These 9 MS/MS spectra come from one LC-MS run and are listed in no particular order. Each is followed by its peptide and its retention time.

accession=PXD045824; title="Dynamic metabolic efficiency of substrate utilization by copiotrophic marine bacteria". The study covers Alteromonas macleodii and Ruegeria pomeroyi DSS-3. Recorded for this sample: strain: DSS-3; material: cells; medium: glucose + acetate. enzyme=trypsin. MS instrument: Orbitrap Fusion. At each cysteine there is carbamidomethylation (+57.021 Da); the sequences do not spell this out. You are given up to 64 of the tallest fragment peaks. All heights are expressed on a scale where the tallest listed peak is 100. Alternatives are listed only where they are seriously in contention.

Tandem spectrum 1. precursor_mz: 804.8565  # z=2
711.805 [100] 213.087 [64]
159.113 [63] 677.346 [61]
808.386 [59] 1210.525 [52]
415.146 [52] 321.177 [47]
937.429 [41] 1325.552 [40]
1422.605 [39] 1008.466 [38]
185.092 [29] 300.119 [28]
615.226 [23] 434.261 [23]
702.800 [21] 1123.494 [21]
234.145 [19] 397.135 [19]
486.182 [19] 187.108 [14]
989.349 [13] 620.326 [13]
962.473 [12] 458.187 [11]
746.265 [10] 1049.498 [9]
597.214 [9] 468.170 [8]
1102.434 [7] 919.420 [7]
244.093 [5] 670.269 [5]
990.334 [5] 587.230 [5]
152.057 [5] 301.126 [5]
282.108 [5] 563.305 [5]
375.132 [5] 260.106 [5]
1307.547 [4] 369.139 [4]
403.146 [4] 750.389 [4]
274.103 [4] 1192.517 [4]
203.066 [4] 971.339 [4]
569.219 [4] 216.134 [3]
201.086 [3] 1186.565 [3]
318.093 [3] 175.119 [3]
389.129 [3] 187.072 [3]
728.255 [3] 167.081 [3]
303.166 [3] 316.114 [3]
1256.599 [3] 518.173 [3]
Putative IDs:
* SVPDSDAEMGGEISSK (99%)
Annotation: 159.11 [a2], 185.09 [int PD-CO], 187.07 [int DA], 187.11 [b2], 201.09 [int AE], 203.07 [int DS], 213.09 [int PD], 216.13 [y2-H2O], 234.15 [y2], 244.09 [int GGE], 274.10 [int SDA], 282.11 [int PDS-H2O], 300.12 [int PDS], 303.17 [y3-H2O], 316.11 [int DAE], 318.09 [int DSD], 321.18 [y3], 375.13 [int EMGG], 389.13 [int DSDA], 403.15 [int SDAE], 415.15 [int PDSD], 434.26 [y4], 486.18 [int PDSDA], 563.31 [y5], 615.23 [int PDSDAE], 620.33 [y6], 677.35 [y7], 702.80 [y14-H2O++], 711.81 [y14++], 808.39 [y8], 919.42 [y9-H2O], 937.43 [y9], 1008.47 [y10], 1123.49 [y11], 1192.52 [y12-H2O], 1210.53 [y12], 1307.55 [y13-H2O], 1325.55 [y13], 1422.61 [y14]
Likely also present: MQYHSPDSFAQAAR (2+), giving 175.12 [y1], 260.11 [b2], 750.39 [y7], 962.47 [y9], 1049.50 [y10], 1186.57 [y11]
Elution time: 58.7 minutes

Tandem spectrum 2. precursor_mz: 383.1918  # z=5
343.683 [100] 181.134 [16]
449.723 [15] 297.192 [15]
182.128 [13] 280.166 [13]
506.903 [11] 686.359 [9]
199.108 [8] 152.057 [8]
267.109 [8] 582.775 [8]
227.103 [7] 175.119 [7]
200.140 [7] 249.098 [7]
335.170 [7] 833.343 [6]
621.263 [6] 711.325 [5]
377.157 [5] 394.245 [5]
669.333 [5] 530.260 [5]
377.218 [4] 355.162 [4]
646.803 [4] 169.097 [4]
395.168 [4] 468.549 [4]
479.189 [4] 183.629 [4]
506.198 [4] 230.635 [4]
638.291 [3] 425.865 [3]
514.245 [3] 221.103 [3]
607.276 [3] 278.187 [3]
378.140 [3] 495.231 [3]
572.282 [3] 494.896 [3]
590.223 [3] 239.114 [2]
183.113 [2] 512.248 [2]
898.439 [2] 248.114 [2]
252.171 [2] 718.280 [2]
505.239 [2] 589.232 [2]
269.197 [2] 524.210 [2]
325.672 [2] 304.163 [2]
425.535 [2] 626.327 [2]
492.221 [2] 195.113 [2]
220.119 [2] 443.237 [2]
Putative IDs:
* KAPPPEQHEPDPERER (99%)
Annotation: 169.10 [int AP], 175.12 [y1], 182.13 [b2-H2O], 183.11 [b2-NH3], 195.11 [int PP], 199.11 [int PE-CO], 200.14 [b2], 227.10 [int PE], 230.64 [y3++], 239.11 [int HE-CO], 249.10 [int HE-H2O], 267.11 [int HE], 269.20 [a3], 280.17 [b3-NH3], 297.19 [b3], 304.16 [y2], 335.17 [y5-NH3++], 343.68 [y5++], 355.16 [int PEQ], 377.16 [int EQH-H2O], 377.22 [b4-NH3], 394.25 [b4], 395.17 [int EQH], 443.24 [b8++], 449.72 [y7++], 479.19 [int HEPD], 492.22 [int PEQH], 505.24 [y8-H2O++], 506.90 [y12+++], 512.25 [int PERE], 514.25 [y8++], 524.21 [int EQHE], 572.28 [y4-NH3], 582.78 [y9++], 621.26 [int PEQHE], 638.29 [y10-NH3++], 646.80 [y10++], 669.33 [y5-NH3], 686.36 [y5], 711.33 [y11++], 898.44 [y7]
Elution time: 31.4 minutes

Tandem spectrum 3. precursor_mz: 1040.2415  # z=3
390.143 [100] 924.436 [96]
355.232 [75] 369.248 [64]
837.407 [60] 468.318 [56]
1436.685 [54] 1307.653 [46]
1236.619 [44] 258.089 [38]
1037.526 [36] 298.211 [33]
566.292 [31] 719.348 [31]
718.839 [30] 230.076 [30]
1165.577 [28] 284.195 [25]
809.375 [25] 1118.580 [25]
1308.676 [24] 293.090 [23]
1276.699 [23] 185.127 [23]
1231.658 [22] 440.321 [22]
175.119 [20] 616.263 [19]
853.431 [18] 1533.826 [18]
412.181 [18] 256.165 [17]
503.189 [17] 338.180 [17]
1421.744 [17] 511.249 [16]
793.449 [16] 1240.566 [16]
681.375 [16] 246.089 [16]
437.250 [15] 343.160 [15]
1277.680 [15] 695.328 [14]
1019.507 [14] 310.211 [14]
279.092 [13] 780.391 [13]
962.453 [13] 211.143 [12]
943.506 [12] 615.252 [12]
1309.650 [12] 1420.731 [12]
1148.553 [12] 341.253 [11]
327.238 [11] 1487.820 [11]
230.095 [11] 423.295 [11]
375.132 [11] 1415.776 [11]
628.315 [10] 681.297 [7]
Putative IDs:
* LAIAVPTPDGQVNPLVLLAAQISGVDEVYR (99%)
Annotation: 175.12 [y1], 185.13 [b2], 211.14 [int PL], 256.17 [int AIA], 284.20 [int IAV], 298.21 [b3], 310.21 [int PLV], 338.18 [y2], 341.25 [a4], 355.23 [int AIAV], 369.25 [b4], 423.30 [int PLVL], 437.25 [y3], 440.32 [a5], 468.32 [b5], 566.29 [y4], 780.39 [y6], 837.41 [y7], 924.44 [y8], 1019.51 [y9-H2O], 1037.53 [y9], 1148.55 [y10-NH3], 1165.58 [y10], 1236.62 [y11], 1276.70 [b13], 1277.68 [y24++], 1307.65 [y12], 1420.73 [y13], 1421.74 [y13 13C], 1533.83 [y14]
Elution time: 150.9 minutes

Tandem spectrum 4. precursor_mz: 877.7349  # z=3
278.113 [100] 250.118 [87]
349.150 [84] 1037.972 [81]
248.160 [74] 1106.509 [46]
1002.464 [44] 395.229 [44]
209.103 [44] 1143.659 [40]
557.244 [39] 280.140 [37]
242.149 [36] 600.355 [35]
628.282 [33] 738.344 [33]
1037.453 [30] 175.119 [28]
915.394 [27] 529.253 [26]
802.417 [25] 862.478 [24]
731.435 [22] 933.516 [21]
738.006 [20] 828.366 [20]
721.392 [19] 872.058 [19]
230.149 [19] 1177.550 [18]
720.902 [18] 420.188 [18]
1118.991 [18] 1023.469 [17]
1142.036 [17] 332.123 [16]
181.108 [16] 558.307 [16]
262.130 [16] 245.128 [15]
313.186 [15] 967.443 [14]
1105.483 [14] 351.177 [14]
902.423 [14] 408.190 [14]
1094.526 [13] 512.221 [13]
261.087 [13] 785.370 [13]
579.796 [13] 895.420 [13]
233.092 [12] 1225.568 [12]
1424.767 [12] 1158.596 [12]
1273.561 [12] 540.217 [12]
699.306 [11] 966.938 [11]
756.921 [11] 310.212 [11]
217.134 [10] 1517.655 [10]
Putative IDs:
* NYAAHAAEMGNEVDREAPFYFTK (99%)
Annotation: 181.11 [int AH-CO], 209.10 [int AH], 217.13 [int PF-CO], 230.15 [y2-H2O], 245.13 [int PF], 248.16 [y2], 250.12 [a2], 261.09 [b2-NH3], 278.11 [b2], 280.14 [int AAH], 332.12 [b3-NH3], 349.15 [b3], 351.18 [int AAHA], 395.23 [y3], 408.19 [int PFY], 420.19 [b4], 529.25 [a5], 540.22 [b5-NH3], 557.24 [b5], 579.80 [y9++], 628.28 [b6], 785.37 [y21+++], 802.42 [y6], 828.37 [b8], 872.06 [parent-NH3+++], 902.42 [y15++], 915.39 [b17++], 966.94 [y16++], 967.44 [y16++ 13C], 1002.46 [y17++], 1037.45 [b19++], 1037.97 [y18++], 1106.51 [y19++], 1118.99 [b20++], 1142.04 [y20++], 1158.60 [y9], 1177.55 [y21++]
Elution time: 93.9 minutes

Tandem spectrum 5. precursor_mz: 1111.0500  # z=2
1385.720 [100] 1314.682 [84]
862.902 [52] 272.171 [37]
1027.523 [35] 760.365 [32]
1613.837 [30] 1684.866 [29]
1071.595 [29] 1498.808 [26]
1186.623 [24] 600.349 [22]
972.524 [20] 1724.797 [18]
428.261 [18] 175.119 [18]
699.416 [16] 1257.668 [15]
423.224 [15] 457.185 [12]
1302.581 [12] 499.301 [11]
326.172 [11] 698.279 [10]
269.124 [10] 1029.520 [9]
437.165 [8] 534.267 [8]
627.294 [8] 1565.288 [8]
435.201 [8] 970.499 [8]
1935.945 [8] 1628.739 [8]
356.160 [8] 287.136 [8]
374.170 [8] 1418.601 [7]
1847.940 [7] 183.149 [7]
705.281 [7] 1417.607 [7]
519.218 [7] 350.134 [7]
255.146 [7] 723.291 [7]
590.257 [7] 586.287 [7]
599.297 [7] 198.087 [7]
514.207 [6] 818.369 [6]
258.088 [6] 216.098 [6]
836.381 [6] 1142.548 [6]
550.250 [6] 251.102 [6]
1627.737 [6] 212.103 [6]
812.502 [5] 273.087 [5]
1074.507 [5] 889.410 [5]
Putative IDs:
* GTQSYADIAGADVCIVTAGVPR (99%)
Annotation: 175.12 [y1], 198.09 [int QS-H2O], 216.10 [int QS], 251.10 [int SY], 255.15 [y2-NH3], 269.12 [b3-H2O], 272.17 [y2], 287.14 [b3], 350.13 [int YAD], 356.16 [b4-H2O], 374.17 [b4], 428.26 [y4], 437.17 [int SYAD], 499.30 [y5], 519.22 [b5-H2O], 590.26 [b6-H2O], 600.35 [y6], 699.42 [y7], 705.28 [b7-H2O], 723.29 [b7], 812.50 [y8], 818.37 [b8-H2O], 836.38 [b8], 889.41 [b9-H2O], 972.52 [y9], 1071.60 [y10], 1186.62 [y11], 1257.67 [y12], 1314.68 [y13], 1385.72 [y14], 1498.81 [y15], 1613.84 [y16], 1684.87 [y17], 1847.94 [y18]
Elution time: 109.7 minutes

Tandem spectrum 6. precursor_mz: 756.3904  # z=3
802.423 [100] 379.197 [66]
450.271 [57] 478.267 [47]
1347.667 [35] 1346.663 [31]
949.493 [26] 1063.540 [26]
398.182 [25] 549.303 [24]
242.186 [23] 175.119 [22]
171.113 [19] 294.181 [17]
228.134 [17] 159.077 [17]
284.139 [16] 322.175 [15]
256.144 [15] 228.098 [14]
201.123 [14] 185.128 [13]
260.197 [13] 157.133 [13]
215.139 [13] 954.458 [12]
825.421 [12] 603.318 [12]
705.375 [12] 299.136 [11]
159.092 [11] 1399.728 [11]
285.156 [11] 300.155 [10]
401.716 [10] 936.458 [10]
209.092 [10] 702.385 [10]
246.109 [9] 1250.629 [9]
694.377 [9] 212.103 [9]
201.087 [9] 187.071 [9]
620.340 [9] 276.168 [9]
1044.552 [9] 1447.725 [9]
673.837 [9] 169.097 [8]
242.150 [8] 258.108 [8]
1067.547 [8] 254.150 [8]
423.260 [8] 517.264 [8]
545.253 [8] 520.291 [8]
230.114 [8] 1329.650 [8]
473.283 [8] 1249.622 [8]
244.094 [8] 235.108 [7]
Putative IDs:
* (pyro)-QPIGVAASITPWNFPNAMITR (99%)
Annotation: 159.08 [int AS], 159.09 [W immonium], 171.11 [int IG], 175.12 [y1], 201.12 [int SI], 209.09 [b2], 212.10 [int PN], 215.14 [int IT], 228.13 [int GVA], 230.11 [int AAS], 242.15 [int VAA], 256.14 [int PW-CO], 276.17 [y2], 284.14 [int PW], 294.18 [a3], 322.18 [b3], 379.20 [b4], 398.18 [int PWN], 401.72 [y7++], 450.27 [a5], 478.27 [b5], 520.29 [y4], 545.25 [int PWNF], 549.30 [b6], 603.32 [b7-NH3], 620.34 [b7], 673.84 [y11++], 705.38 [y6], 802.42 [y7], 949.49 [y8], 1063.54 [y9], 1249.62 [y10], 1250.63 [y10 13C], 1329.65 [y11-NH3], 1346.66 [y11], 1347.67 [y11 13C], 1447.73 [y12]
Elution time: 138.6 minutes

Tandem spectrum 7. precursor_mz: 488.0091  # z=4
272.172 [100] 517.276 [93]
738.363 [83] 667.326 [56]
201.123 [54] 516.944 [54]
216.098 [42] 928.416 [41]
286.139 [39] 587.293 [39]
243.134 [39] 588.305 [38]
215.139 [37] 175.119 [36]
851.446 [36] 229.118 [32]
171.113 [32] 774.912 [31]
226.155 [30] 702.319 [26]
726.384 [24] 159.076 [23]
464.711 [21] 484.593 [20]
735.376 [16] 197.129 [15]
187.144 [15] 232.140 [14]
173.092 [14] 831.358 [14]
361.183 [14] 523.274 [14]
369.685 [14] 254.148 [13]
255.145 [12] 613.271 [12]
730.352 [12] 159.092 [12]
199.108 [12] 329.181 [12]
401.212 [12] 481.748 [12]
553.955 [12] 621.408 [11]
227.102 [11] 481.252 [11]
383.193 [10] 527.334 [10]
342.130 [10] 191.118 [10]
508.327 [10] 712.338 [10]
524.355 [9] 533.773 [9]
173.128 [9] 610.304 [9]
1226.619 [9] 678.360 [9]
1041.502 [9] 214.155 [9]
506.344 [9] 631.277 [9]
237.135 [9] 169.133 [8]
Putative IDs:
* GTLEPPKGKLPEDWEPR (99%)
Annotation: 159.08 [b2], 159.09 [W immonium], 175.12 [y1], 254.15 [b3-H2O], 255.15 [y2-NH3], 272.17 [y2], 342.13 [int PED], 383.19 [b4-H2O], 401.21 [y3], 464.71 [y7++], 484.59 [y12+++], 508.33 [int PPKGK], 516.94 [b14+++], 517.28 [b14+++ 13C], 524.36 [int PKGKL], 587.29 [y4], 621.41 [int PPKGKL], 702.32 [y5], 726.38 [y12++], 774.91 [b14++], 831.36 [y6], 928.42 [y7], 1041.50 [y8], 1226.62 [y10]
Likely also present: GLDLSQIAGSGPHGR (3+), giving 171.11 [b2], 232.14 [y2], 286.14 [b3], 523.27 [y5], 610.30 [y6], 667.33 [y7], 738.36 [y8], 851.45 [y9]
Elution time: 75.1 minutes

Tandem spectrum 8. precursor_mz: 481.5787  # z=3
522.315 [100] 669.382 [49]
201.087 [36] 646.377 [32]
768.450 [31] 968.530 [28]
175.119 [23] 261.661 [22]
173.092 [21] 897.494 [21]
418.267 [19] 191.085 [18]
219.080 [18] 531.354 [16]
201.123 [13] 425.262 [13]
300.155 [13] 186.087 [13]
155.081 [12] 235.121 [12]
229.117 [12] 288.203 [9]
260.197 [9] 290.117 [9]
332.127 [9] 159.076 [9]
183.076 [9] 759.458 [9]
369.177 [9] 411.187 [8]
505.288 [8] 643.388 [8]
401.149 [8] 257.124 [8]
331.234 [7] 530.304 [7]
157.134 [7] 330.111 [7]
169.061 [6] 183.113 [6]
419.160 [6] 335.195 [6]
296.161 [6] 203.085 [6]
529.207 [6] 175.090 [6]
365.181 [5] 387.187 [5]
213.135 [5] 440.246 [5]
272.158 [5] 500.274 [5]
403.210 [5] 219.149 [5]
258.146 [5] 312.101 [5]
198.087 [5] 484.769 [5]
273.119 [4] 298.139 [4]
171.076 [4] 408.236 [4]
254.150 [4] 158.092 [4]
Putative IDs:
* AGQSMAEVFPHLR (99%)
Annotation: 158.09 [y1-NH3], 173.09 [int AE-CO], 175.09 [int MA-CO], 175.12 [y1], 183.08 [int AE-H2O], 186.09 [int GQ], 191.09 [int SM-CO], 201.09 [int AE], 201.12 [int EV-CO], 203.09 [int MA], 213.14 [y3++], 219.08 [int SM], 229.12 [int EV], 235.12 [int PH], 257.12 [b3], 261.66 [y4++], 273.12 [int GQS], 288.20 [y2], 290.12 [int SMA], 300.16 [int AEV], 332.13 [int MAE], 335.20 [y5++], 408.24 [y3-NH3], 419.16 [int SMAE], 425.26 [y3], 440.25 [y7-H2O++], 484.77 [y8++], 505.29 [y4-NH3], 522.32 [y4], 529.21 [b6-NH3], 669.38 [y5], 768.45 [y6], 897.49 [y7], 968.53 [y8]
Elution time: 82.8 minutes

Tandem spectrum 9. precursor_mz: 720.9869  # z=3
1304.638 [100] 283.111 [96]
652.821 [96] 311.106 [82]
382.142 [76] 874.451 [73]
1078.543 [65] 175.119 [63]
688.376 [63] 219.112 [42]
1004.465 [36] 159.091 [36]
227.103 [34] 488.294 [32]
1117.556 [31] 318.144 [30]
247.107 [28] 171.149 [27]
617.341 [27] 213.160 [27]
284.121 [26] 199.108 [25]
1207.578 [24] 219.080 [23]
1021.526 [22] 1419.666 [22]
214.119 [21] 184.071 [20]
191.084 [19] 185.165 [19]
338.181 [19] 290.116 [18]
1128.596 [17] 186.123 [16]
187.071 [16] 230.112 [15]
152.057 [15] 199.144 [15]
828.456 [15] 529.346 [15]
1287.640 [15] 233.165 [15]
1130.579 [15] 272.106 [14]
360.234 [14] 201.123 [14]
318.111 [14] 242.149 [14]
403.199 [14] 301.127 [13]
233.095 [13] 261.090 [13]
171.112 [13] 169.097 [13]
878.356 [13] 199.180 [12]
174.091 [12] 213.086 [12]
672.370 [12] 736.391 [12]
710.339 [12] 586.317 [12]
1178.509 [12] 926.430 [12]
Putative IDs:
* M(ox)YAASMADPEGFWAEQGKR (99%)
Annotation: 159.09 [W immonium], 175.12 [y1], 186.12 [int GK], 187.07 [int AD], 191.08 [int SM-CO], 199.11 [int PE-CO], 213.09 [int DP], 219.08 [int SM], 227.10 [int PE], 230.11 [int AAS], 247.11 [b2-CH4SO], 272.11 [int ASM-H2O], 283.11 [a2], 290.12 [int ASM], 311.11 [b2], 318.11 [int MAD], 318.14 [b3-CH4SO], 360.23 [y3], 382.14 [b3], 488.29 [y4], 617.34 [y5], 652.82 [y11++], 688.38 [y6], 710.34 [y12++], 874.45 [y7], 1021.53 [y8], 1078.54 [y9], 1207.58 [y10], 1304.64 [y11], 1419.67 [y12]
Elution time: 90.6 minutes